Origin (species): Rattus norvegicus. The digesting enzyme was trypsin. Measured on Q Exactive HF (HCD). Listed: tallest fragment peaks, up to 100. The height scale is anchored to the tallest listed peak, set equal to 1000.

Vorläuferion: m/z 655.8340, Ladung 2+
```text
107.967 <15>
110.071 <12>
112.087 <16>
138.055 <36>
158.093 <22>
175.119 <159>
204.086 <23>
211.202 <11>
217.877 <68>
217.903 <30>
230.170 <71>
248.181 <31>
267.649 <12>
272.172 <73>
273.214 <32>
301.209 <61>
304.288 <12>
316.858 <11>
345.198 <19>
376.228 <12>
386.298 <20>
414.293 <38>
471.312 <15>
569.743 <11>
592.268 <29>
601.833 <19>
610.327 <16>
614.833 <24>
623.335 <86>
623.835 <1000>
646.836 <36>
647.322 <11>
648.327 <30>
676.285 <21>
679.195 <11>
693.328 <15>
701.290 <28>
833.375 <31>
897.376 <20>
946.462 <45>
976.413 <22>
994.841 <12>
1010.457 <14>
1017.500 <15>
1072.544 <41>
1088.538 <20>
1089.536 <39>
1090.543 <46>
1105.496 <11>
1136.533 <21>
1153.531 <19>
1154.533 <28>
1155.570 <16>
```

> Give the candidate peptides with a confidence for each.
- [+229.1629]-ALGM[+15.9949]TSSQDR [high, 99%]

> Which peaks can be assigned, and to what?
623.835 is parent-CH4SO++; 175.119 is y1; 230.170 is tag ion; 301.209 is b1; 946.462 is y9-CH4SO; 1072.544 is b9-CH4SO; 414.293 is b2; 646.836 is parent-H2O++; 273.214 is a1; 833.375 is y8-CH4SO; 592.268 is y5; 158.093 is y1-NH3; 676.285 is y6-NH3; 1136.533 is b9; 386.298 is a2; 897.376 is y8; 112.087 is immonium R-NH3; 693.328 is y6; 471.312 is b3; 1010.457 is y9; 647.322 is parent-NH3++